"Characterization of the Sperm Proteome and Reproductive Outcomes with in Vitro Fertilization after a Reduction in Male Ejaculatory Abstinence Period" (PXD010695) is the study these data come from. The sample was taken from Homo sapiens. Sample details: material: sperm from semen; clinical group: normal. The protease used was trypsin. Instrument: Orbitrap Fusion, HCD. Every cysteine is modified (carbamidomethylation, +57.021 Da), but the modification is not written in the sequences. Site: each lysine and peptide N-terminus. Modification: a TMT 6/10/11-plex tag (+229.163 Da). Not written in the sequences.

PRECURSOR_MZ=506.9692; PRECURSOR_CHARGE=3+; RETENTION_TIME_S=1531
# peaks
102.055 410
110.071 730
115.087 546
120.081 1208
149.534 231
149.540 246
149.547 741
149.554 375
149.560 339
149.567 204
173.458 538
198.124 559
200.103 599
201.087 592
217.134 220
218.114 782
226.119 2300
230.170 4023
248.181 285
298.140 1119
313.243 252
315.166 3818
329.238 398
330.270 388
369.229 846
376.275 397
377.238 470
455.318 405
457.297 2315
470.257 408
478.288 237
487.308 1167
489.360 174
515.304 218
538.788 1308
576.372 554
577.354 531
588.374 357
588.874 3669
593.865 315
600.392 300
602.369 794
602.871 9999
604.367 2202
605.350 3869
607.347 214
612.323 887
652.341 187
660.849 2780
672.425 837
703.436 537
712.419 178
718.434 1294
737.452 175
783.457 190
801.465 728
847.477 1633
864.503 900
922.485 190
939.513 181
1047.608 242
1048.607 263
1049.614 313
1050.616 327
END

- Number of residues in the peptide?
  Length: 9 residues.

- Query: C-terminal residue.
  It is alanine (A).

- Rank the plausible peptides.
  FEVIEKPQA
Chance of being right: 99%

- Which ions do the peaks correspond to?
  218.114 is y2, 315.166 is y3, 672.425 is y4, 801.465 is y5, 377.238 is b1, 605.350 is b3, 718.434 is b4, 847.477 is b5, 602.871 is b6(2+), 200.103 is y2-H2O, 201.087 is y2-NH3, 298.140 is y3-NH3, 783.457 is y5-H2O, 593.865 is b6-H2O(2+), 478.288 is a2, 577.354 is a3, 198.124 is int. PQ-CO, 226.119 is int. PQ, 455.318 is int. KP, 487.308 is int. EK, 600.392 is int. IEK, 712.419 is int. EKPQ, 102.055 is E immonium, 120.081 is F immonium, 230.170 is cleaved tag

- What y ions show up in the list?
  y2, y3, y4 and y5.

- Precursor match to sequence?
  Using the theoretical m/z of 506.9693, one obtains an error of -0.1 ppm.